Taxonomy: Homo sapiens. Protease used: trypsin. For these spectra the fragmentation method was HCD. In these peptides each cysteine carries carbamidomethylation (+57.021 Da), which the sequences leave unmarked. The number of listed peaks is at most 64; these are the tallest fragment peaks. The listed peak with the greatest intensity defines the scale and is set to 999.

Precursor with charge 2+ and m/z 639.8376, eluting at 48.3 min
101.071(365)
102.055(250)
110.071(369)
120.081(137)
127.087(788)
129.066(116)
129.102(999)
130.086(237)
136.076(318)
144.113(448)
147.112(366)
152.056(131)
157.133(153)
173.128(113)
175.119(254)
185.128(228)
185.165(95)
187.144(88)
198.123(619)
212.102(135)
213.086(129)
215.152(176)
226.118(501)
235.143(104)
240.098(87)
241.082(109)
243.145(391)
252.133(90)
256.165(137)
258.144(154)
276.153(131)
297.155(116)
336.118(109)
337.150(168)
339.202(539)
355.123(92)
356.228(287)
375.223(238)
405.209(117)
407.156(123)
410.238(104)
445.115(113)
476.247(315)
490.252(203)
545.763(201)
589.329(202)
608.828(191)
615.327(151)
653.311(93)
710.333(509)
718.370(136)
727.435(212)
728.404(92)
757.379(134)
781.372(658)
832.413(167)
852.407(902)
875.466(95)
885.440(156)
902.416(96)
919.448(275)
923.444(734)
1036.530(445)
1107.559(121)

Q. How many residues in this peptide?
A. It has 12 residues.

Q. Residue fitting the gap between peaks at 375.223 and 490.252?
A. The spacing of 115.029 matches aspartate (D), whose residue mass is 115.027.

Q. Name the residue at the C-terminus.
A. Lysine, symbol K.

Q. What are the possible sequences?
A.
1) (carb)-KALAAAGYDVEK: very high, 98%

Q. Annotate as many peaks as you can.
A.
int. AG-CO: 101.071
immonium E: 102.055
int. AG: 129.066
y1-H2O: 129.102
y1-NH3: 130.086
immonium Y: 136.076
a1: 144.113
y1: 147.112
int. AL-CO: 157.133
int. AL: 185.128
a2: 215.152
b2-NH3: 226.118
b2: 243.145
int. ALA: 256.165
y2-H2O: 258.144
y2: 276.153
int. GYD: 336.118
b3-NH3: 339.202
b3: 356.228
y3: 375.223
int. AGYD: 407.156
b4-NH3: 410.238
y4: 490.252
y5: 653.311
y6: 710.333
y7: 781.372
y8: 852.407
y9: 923.444
y10: 1036.530
y11: 1107.559